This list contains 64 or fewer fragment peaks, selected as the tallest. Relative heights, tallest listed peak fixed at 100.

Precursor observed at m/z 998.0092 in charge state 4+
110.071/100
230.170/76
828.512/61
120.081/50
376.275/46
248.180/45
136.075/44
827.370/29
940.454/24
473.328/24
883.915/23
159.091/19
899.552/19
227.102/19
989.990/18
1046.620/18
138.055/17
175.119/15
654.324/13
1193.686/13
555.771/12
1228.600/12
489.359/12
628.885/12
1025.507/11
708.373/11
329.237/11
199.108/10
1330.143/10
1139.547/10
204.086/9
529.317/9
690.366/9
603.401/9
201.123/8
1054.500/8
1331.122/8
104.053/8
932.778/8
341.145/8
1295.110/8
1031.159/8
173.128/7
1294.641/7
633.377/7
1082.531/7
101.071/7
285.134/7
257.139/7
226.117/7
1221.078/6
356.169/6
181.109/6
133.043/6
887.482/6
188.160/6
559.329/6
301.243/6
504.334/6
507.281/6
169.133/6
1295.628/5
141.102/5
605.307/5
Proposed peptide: [TMT6plex]-VTYDVNRDDAC[Carbamidomethyl]DLLVANNYFAHFFAPQNLK[TMT6plex]
Confidence in the match: secure
Calculated monoisotopic mass: 3987.9984 Da
Mass error: +2.3 ppm
Intensity explained: 68%
From protein: Inter-alpha-trypsin inhibitor heavy chain H1 (ITIH1, Q0VCM5)
Residues: 253-282
Residues the ladder does not order: T2-D4, V5-D9, A10-D12, F20-A21, P26-Q27
Identified fragments: y1 +K[TMT6plex] (376.275); y2 +L (489.359); y3 +N (603.401); y5 +PQ (828.512); y6 +A (899.552); y7 +F (1046.620); y8 +F (1193.686); b1 +[TMT6plex]-V (329.237); b4 +TYD (708.373); b9^2+ (654.324); b12^2+ +AC[Carbamidomethyl]D (827.370); b13^2+ +L (883.915); b14^2+ +L (940.454); b15^2+ +V (989.990); b16^2+ +A (1025.507); b17^2+ +N (1082.531); b18^2+ +N (1139.547); b19^2+ +Y (1221.078); b21^2+ +FA (1330.143); b22^3+ +H (932.778); b25^3+ +FFA (1054.500); b4-18 (690.366); a1 (301.243); int PQ (226.117); int HF-28 (257.139); int HF (285.134); int FAH (356.169); imm. Q (101.071); imm. H (110.071); imm. F (120.081); imm. C(cam) (133.043); imm. Y (136.075); cleaved tag (230.170)

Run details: Source species: Bos taurus. The peptides come from proteins digested with trypsin. Note that the instrument was Q Exactive.